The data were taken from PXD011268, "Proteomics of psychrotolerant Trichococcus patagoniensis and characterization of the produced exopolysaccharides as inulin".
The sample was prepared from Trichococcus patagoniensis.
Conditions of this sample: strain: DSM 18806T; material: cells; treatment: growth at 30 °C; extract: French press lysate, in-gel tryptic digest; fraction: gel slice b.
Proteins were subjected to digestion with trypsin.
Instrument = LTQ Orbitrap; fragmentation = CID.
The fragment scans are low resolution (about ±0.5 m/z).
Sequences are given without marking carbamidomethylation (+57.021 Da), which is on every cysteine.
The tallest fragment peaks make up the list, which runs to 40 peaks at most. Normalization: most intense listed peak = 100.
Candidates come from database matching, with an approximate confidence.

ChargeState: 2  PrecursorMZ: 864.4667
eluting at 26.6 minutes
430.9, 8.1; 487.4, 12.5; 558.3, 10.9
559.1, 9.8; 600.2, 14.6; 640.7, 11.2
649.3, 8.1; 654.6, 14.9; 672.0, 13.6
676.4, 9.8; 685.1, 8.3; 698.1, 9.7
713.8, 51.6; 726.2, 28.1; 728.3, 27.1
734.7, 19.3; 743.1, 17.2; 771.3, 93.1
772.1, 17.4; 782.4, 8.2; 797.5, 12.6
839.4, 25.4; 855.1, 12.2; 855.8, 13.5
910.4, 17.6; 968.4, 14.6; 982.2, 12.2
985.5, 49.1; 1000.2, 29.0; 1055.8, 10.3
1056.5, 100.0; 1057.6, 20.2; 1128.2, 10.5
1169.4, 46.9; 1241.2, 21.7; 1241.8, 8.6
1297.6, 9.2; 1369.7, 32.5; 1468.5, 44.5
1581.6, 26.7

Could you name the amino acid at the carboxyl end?
Lysine, K.

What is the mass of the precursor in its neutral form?
Evaluating 2 × (m/z − 1.00728) gives 1726.919 Da.

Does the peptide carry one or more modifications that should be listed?
Negative.

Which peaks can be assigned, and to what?
y5 at 600.2, y6 +K at 728.3, y8 +QE at 985.5, y9 +A at 1056.5, y10 +L at 1169.4, y11 +Q at 1297.6, y11++ at 649.3, y12++ +E at 713.8, y13++ +D at 771.3, b4 at 430.9, b6 +QL at 672.0, b7 +A at 743.1, b9 +QE at 1000.2, b10 +K at 1128.2, b13 +LQV at 1468.5, b13++ at 734.7, b14 +I at 1581.6, y7-H2O at 839.4, y8-NH3 at 968.4, b9-H2O at 982.2, parent-H2O++ at 855.1, y9 isotope at 1057.6

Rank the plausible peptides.
ADDEQLAQEKLQVIK
Certainty: firm

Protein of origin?
phosphoglucomutase (alpha-D-glucose-1,6-bisphosphate-dependent) (C8U37_10249, A0A2T5IQ57), residues 516 to 530.